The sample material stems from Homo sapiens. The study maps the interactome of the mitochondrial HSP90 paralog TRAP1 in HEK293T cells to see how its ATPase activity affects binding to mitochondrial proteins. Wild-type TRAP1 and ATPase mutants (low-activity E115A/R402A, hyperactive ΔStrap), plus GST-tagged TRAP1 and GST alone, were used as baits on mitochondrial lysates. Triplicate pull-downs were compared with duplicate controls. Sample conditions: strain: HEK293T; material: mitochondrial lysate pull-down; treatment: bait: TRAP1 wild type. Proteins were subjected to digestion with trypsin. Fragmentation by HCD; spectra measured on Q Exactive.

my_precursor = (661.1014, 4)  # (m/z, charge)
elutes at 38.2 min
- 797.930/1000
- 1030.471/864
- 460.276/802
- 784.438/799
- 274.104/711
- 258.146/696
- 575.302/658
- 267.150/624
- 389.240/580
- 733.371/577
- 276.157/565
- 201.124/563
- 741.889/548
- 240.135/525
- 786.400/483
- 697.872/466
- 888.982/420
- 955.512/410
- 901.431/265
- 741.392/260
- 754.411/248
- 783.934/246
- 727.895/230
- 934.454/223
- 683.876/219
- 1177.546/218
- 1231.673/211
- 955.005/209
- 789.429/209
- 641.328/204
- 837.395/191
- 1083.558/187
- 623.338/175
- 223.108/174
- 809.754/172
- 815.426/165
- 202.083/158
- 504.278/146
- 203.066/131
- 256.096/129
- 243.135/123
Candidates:
1. SLYSEKEVFIRELISNASDALEK | probable, 90%
Monoisotopic mass: 2640.3647 Da | Bond coverage: 10 of 22 | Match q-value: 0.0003 | Source protein: Heat shock protein 75 kDa, mitochondrial (TRAP1, Q12931) | Position in protein: 104-126 | Protein's organism: Homo sapiens
Explained peaks:
m/z 797.930: b13^2
m/z 460.276: y4
m/z 274.104: internal ASD
m/z 258.146: y2-H2O
m/z 575.302: y5
m/z 389.240: y3
m/z 733.371: y7
m/z 276.157: y2
m/z 201.124: b2
m/z 888.982: b15-H2O^2
m/z 955.512: b16^2 iso1
m/z 741.392: b12^2
m/z 934.454: y9
m/z 955.005: b16^2
m/z 789.429: b21^3
m/z 837.395: b7
m/z 202.083: internal SN
m/z 203.066: internal SD
m/z 256.096: internal ASD-H2O
m/z 243.135: internal EL